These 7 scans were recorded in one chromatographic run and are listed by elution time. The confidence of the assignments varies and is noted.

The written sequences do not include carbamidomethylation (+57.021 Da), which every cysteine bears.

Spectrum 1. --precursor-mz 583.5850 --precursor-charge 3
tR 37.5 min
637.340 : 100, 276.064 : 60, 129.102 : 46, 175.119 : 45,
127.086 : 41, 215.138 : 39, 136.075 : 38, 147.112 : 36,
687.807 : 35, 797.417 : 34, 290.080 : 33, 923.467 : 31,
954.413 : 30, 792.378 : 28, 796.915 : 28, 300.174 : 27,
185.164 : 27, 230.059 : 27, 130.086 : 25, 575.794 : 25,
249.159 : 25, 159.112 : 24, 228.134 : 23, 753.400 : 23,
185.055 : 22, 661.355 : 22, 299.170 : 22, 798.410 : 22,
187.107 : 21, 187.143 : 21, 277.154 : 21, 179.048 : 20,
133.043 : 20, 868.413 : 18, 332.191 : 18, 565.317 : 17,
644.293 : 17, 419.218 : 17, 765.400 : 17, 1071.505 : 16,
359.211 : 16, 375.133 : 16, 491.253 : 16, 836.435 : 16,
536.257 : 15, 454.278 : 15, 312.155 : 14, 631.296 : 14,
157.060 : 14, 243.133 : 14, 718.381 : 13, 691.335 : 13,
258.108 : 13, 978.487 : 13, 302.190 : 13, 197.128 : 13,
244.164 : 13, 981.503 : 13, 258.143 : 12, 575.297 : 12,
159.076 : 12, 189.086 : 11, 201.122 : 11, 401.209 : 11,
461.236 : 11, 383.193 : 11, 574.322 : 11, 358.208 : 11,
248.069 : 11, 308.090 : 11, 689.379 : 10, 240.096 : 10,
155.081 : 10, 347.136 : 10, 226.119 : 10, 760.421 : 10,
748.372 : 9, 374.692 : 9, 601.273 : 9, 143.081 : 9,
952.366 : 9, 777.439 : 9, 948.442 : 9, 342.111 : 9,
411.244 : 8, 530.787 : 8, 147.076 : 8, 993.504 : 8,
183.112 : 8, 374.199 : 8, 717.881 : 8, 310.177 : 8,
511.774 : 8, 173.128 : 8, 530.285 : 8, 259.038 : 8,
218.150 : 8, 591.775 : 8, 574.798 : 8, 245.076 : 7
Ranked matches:
- CN[Deamidated]VSSEGSEHSLEGQK (0.90)
Protein match: Receptor-type tyrosine-protein phosphatase zeta (Ptprz1, B9EKR1)
Peak annotations:
  129.102 y1-H2O
  130.086 y1-NH3
  133.043 a1
  147.112 y1
  248.069 a2
  258.143 y2-NH3
  259.038 b2-NH3
  276.064 b2
  332.191 y3
  347.136 a3
  375.133 b3
  461.236 y4
  536.257 y10(2+)
  574.322 y5
  591.775 y11-H2O(2+)
  644.293 y12(2+)
  661.355 y6
  687.807 y13(2+)
  798.410 y7
  1071.505 y10

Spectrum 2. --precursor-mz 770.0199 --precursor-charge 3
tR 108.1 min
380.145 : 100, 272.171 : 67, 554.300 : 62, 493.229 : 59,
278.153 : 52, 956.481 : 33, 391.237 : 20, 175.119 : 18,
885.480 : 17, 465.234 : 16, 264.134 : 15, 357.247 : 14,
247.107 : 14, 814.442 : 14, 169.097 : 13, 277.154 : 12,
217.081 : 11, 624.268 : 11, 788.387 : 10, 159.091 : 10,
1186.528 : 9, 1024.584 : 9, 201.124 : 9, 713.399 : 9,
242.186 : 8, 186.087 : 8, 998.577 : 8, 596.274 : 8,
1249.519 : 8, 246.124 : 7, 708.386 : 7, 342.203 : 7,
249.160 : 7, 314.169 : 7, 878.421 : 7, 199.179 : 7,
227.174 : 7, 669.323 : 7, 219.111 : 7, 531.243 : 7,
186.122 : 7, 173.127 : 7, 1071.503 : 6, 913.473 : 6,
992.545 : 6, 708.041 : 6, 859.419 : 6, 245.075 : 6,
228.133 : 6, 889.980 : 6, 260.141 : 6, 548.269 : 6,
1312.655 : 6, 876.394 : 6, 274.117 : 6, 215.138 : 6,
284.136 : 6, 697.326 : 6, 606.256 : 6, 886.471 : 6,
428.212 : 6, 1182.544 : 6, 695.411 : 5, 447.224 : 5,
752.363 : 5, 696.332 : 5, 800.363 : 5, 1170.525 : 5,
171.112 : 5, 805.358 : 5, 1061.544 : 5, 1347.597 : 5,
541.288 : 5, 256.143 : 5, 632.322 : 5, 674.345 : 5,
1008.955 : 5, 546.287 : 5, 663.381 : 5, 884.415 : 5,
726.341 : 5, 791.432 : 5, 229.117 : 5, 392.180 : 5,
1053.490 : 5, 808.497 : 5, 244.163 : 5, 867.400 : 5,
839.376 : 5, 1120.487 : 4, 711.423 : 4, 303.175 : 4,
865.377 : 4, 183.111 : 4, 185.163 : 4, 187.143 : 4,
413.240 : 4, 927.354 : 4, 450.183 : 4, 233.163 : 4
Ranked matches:
- QYPWGTVQVEN[Deamidated]EAHCDFVK (0.25)
- QYPWGTVQ[Deamidated]VENEAHCDFVK (0.05)
Peak annotations for the first candidate:
  159.091 W immonium
  246.124 y4-NH3(2+)
  264.134 a2
  274.117 b2-H2O
  805.358 y6
  867.400 y15(2+)
  876.394 y7
  1008.955 y17(2+)
  1120.487 y9
  1249.519 y10

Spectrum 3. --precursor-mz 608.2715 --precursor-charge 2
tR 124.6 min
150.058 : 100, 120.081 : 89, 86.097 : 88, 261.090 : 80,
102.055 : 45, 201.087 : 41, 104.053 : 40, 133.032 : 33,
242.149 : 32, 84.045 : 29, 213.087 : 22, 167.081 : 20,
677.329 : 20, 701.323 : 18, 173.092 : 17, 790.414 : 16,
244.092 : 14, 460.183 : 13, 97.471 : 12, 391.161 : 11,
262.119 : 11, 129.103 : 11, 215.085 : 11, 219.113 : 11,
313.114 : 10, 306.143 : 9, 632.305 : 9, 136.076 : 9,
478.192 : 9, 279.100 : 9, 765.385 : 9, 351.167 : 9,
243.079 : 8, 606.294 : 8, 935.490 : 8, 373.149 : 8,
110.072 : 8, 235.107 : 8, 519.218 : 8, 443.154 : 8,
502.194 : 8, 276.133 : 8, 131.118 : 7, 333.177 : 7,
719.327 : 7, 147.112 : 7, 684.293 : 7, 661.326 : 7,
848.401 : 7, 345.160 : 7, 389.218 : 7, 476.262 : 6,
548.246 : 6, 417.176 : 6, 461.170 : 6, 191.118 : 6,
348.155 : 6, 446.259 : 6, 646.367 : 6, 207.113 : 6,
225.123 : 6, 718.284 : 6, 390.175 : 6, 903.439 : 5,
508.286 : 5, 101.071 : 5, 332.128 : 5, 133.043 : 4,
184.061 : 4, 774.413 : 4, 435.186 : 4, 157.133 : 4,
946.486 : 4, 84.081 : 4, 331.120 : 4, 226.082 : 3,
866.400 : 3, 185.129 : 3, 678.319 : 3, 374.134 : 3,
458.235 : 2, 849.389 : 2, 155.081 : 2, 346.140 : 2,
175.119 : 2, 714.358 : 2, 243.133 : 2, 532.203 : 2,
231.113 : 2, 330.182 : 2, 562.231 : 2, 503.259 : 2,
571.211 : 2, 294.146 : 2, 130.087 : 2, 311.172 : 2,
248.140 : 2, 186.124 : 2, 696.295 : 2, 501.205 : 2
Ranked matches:
- IQFNESFAEM (0.99)
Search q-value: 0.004
Protein match: Cytochrome c oxidase subunit 4 isoform 1, mitochondrial (Cox4i1, P19783)
Peak annotations:
  84.045 E-H2O immonium
  86.097 L/I immonium
  101.071 Q immonium
  102.055 E immonium
  104.053 M immonium
  120.081 F immonium
  150.058 y1
  173.092 int. AE-CO
  191.118 int. FA-CO
  201.087 int. AE
  207.113 int. SF-CO
  219.113 int. FA
  225.123 b2-NH3
  226.082 int. NE-H2O
  235.107 int. SF
  242.149 b2
  244.092 int. NE
  248.140 int. QF-CO
  261.090 y2-H2O
  262.119 int. FN
  276.133 int. QF
  279.100 y2
  306.143 int. SFA
  332.128 y3-H2O
  348.155 int. FAE
  373.149 int. FNE-H2O
  389.218 b3
  390.175 int. QFN
  391.161 int. FNE
  435.186 int. ESFA
  478.192 int. FNES
  503.259 b4
  519.218 int. QFNE
  632.305 b5
  701.323 b6-H2O
  719.327 b6
  866.400 b7

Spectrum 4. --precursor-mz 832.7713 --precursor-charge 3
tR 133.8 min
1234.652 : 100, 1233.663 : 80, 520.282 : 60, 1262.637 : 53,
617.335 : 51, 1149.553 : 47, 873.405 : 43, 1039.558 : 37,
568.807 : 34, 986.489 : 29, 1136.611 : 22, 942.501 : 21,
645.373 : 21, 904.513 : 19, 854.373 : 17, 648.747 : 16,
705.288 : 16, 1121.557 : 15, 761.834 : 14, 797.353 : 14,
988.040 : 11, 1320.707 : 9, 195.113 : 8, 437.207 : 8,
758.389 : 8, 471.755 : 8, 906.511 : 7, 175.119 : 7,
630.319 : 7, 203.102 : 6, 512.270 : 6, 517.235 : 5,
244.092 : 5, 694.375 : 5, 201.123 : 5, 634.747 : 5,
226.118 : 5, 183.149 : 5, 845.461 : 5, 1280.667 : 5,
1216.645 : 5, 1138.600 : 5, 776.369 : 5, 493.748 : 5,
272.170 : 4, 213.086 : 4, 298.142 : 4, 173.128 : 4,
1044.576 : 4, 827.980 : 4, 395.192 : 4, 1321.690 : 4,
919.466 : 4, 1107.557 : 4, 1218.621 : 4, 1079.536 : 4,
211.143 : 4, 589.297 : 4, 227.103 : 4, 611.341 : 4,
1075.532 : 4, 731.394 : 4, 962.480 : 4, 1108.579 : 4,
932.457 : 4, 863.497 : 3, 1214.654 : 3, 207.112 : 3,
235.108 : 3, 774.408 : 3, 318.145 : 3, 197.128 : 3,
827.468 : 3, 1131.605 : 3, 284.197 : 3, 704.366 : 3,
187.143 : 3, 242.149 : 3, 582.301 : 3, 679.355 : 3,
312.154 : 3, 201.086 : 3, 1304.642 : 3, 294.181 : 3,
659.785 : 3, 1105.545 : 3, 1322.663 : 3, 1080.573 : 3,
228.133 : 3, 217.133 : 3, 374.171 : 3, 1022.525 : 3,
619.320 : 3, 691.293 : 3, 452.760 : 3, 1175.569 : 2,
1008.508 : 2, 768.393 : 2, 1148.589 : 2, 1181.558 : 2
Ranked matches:
- RDSSALQDLYIPPPPAEPYIPR at M+1 (0.99)
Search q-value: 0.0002
Protein match: Connector enhancer of kinase suppressor of ras 2 (Cnksr2, Q80YA9)
Peak annotations:
  175.119 y1
  183.149 int. IP-CO
  195.113 int. PP
  201.086 int. AE
  211.143 int. IP
  227.103 int. EP
  242.149 int. LQ
  244.092 int. QD
  272.170 y2
  298.142 int. PAE
  395.192 int. PPAE
  437.207 b8(2+)
  471.755 y8(2+)
  493.748 b9(2+)
  517.235 b5
  520.282 y9(2+)
  568.807 y10(2+)
  589.297 int. PPPPAE
  617.335 y11(2+)
  630.319 b6
  645.373 y5
  768.393 b14-H2O(2+)
  774.408 y6
  873.405 b8
  942.501 y8
  986.489 b9
  1022.525 y9-NH3
  1039.558 y9
  1121.557 a10
  1136.611 y10
  1149.553 b10
  1216.645 y11-NH3
  1233.663 y11
  1262.637 b11

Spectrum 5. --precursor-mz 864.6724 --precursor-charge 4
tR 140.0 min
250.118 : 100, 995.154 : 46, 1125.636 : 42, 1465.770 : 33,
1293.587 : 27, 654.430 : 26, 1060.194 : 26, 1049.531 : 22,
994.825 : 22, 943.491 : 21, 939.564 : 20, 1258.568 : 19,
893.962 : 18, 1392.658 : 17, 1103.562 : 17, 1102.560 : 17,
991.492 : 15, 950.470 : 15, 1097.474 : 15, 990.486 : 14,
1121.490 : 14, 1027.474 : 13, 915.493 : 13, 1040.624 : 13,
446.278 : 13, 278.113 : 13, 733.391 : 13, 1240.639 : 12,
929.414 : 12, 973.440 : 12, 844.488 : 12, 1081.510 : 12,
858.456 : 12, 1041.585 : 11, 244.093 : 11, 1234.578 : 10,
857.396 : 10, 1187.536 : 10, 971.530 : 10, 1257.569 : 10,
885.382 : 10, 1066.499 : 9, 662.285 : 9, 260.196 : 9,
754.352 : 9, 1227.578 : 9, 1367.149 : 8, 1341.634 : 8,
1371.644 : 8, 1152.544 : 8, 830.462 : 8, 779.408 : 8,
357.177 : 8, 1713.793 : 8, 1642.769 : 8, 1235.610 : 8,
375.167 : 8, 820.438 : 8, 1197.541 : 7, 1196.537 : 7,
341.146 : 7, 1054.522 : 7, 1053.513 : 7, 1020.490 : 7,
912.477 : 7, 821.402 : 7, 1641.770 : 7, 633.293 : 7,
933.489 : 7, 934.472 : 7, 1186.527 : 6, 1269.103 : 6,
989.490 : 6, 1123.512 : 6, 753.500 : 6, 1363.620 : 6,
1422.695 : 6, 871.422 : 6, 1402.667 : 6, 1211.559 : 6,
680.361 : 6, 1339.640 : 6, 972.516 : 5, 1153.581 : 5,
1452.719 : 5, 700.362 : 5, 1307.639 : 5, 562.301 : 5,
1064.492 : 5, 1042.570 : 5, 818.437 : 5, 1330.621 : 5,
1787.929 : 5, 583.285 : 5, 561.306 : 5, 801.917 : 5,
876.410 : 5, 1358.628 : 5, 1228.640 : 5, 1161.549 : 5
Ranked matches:
- NYPVPVRDDGNMPDVPSHPQDPLGPSLDWLK (0.99)
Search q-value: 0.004
Protein match: NADH dehydrogenase [ubiquinone] 1 alpha subcomplex subunit 3 (Ndufa3, Q9CQ91)
Peak annotations:
  250.118 a2
  260.196 y2
  278.113 b2
  341.146 int. PQD
  375.167 b3
  446.278 y3
  561.306 y4
  583.285 int. PVRDD
  733.391 y13(2+)
  801.917 y14(2+)
  893.962 y16(2+)
  915.493 y8
  943.491 y17(2+)
  994.825 y27(3+)
  995.154 y27(3+) M+1
  1049.531 y19(2+)
  1060.194 y29(3+)
  1125.636 y10
  1227.578 b11
  1240.639 y11
  1330.621 a12
  1339.640 b25-NH3(2+)
  1358.628 b12
  1465.770 y13

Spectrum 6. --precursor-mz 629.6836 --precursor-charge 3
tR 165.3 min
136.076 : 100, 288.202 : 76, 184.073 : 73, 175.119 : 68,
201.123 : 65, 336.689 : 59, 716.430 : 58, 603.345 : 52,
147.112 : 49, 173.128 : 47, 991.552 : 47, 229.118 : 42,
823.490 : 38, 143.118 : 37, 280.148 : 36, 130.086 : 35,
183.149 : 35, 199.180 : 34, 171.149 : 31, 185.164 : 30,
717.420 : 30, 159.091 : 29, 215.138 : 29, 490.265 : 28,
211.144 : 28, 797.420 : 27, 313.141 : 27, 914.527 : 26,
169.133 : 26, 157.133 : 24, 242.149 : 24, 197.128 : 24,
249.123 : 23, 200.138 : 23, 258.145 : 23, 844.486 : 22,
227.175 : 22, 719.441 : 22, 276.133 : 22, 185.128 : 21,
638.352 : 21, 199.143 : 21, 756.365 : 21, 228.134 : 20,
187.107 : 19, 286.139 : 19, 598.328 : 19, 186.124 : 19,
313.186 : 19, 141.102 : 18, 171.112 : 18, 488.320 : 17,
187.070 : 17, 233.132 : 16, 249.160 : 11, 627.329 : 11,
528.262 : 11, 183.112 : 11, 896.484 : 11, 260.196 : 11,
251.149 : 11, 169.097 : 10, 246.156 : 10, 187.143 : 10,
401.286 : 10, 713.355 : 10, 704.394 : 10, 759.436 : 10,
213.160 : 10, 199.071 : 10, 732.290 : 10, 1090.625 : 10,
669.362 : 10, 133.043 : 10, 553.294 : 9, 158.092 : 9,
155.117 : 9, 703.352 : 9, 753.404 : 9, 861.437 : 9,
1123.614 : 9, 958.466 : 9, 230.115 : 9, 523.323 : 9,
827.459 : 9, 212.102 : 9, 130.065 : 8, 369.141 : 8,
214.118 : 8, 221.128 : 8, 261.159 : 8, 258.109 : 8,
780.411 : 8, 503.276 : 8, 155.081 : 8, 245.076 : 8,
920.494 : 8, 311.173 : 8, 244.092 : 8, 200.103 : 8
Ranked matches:
- VVNVDAAQVFQLLSDLR (0.99)
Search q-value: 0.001
Protein match: Acyl-coenzyme A thioesterase 11 (Acot11, Q8VHQ9)
Peak annotations:
  158.092 y1-NH3
  171.149 a2
  175.119 y1
  199.143 b2
  258.109 int. DAA
  286.139 int. VDA
  288.202 y2
  313.186 b3
  490.265 y4
  598.328 b6
  603.345 y5
  669.362 b7
  716.430 y6
  797.420 b8
  827.459 y7-NH3
  844.486 y7
  896.484 b9
  991.552 y8
  1090.625 y9

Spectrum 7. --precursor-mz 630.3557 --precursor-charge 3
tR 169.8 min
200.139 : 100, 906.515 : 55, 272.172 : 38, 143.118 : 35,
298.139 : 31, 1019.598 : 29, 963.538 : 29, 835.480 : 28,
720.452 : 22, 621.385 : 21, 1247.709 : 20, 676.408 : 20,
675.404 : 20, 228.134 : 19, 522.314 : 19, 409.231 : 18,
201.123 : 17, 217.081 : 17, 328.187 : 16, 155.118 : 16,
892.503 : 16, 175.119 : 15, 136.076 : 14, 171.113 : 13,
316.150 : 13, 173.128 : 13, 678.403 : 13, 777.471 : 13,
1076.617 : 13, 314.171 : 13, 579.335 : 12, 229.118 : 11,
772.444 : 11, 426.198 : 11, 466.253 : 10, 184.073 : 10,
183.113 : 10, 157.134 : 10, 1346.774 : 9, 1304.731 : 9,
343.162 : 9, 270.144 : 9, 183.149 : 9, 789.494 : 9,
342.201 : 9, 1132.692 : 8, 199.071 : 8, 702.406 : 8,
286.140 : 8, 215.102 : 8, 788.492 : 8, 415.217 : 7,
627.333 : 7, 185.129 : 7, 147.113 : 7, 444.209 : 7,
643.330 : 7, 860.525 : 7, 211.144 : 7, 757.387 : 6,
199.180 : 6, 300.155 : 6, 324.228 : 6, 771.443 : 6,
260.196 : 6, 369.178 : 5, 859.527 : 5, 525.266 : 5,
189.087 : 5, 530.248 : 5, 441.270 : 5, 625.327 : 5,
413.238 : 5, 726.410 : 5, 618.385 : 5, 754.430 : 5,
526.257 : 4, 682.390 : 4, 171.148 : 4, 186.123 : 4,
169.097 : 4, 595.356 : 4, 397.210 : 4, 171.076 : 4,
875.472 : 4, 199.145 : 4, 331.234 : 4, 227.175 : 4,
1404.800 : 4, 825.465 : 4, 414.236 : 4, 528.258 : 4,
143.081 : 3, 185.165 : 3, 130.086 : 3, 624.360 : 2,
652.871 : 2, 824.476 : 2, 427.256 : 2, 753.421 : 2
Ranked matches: unknown

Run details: Derived from Mus musculus. Sample details: genotype: wild type. Proteins were subjected to digestion with trypsin. Instrument: Q Exactive Plus (fragmentation by HCD).